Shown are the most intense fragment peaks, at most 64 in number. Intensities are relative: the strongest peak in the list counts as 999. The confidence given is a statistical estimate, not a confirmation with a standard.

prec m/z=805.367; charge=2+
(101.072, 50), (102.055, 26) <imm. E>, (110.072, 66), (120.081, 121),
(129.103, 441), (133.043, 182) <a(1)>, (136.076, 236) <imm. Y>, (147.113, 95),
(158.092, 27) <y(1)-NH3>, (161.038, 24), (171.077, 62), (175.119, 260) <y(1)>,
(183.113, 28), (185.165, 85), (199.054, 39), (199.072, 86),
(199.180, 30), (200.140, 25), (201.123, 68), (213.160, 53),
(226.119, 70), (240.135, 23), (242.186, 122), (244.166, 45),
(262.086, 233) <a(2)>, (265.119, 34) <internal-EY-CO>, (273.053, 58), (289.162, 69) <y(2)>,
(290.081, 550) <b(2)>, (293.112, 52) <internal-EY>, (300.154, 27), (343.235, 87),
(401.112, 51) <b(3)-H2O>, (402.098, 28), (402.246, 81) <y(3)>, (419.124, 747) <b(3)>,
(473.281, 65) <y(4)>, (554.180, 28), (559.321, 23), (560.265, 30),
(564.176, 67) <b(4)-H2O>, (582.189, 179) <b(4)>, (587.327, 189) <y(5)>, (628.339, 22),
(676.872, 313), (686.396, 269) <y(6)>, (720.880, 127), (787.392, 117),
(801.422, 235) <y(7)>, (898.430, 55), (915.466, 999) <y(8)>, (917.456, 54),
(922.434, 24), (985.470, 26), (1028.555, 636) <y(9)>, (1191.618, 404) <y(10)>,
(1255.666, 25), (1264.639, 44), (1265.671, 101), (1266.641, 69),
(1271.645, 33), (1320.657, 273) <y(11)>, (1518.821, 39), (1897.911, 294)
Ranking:
  C(cam)EEYINDVNALNR, probability 99%
Modified residues: carbamidomethylation on C1; Formula: C66H104N20O25S; Explained intensity: 65%; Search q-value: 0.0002; Residues whose order the peaks leave open: C1-E2

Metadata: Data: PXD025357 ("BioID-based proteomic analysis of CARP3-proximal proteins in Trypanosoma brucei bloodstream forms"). Sample origin: Trypanosoma brucei. The peptides come from proteins digested with trypsin. MS instrument: Q Exactive. Charge deconvolution was applied to those fragments whose charge was readable.